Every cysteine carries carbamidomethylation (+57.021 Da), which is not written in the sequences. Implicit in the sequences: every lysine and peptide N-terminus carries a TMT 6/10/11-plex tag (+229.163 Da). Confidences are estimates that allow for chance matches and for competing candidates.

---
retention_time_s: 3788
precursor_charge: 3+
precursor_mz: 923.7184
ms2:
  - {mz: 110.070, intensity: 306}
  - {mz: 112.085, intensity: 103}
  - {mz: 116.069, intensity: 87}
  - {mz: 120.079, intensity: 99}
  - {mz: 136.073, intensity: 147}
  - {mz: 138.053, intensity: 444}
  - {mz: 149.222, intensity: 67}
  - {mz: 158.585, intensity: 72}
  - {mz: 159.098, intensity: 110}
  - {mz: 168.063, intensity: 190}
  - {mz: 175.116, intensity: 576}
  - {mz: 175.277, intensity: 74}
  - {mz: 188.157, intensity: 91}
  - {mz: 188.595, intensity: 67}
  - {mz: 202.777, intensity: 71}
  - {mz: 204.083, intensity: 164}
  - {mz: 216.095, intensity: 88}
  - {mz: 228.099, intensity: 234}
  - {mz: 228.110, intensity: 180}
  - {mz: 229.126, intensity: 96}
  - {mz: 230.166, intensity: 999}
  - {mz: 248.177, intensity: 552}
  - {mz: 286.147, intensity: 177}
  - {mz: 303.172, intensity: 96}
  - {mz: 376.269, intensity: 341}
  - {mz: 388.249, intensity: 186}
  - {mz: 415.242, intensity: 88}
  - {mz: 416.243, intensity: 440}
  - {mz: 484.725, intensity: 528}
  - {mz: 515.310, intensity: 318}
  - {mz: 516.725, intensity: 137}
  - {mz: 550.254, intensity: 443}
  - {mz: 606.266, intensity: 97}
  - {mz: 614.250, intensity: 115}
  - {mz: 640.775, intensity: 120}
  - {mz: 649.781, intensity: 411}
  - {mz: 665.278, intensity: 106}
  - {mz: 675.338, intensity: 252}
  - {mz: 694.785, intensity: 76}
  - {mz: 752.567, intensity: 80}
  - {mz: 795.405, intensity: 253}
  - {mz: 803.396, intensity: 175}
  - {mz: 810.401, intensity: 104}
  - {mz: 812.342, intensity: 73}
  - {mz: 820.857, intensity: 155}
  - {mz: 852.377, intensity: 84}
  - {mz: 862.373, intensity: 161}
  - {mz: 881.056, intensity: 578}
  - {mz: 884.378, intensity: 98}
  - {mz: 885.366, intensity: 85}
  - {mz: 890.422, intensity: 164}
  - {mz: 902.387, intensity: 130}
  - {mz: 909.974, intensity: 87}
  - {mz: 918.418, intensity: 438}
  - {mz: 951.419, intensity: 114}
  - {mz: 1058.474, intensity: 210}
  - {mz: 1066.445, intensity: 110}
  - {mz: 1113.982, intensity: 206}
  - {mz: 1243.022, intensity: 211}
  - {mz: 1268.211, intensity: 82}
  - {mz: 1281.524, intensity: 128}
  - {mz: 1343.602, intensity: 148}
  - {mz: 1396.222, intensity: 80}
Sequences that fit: {"WVCQDM(ox)GLGDSQDFRDYM(ox)ER": "strong, 90%"}
Mods: oxidation on M6 and oxidation on M18; Monoisotopic mass: 2768.1832 Da; Intensity explained: 47%; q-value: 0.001; From protein: Transmembrane protein 132B (Tmem132b, F7BAB2); Species: Mus musculus; Observed mass: 2768.133 Da; Order not shown by the fragments: M6-D13, R15-D16, Y17-E19
Identified fragments: 175.12 (y1) | 614.25 (y4) | 885.37 (y6) | 516.73 (y7++) | 416.24 (b1) | 515.31 (b2) | 675.34 (b3) | 803.40 (b4) | 918.42 (b5) | 286.15 (y2-H2O) | 550.25 (y4-CH4SO) | 665.28 (y5-CH4SO) | 484.73 (y7-CH4SO++) | 1058.47 (b7-CH4SO) | 1343.60 (b10-CH4SO) | 388.25 (a1) | 890.42 (a5) | 902.39 (precursor-CH4SO+++) | 112.09 (Imm-R-NH3) | 120.08 (Imm-F) | 136.07 (Imm-Y) | 230.17 (cleaved tag)

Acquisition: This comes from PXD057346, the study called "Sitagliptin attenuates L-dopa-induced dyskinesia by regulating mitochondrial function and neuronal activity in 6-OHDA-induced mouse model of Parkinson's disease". Biological source: Mus musculus. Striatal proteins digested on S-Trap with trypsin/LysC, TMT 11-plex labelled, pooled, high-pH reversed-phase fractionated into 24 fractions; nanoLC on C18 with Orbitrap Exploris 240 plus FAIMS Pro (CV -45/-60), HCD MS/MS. Digestion of the proteins employed trypsin. Which instrument and fragmentation? Orbitrap Exploris 240 and HCD.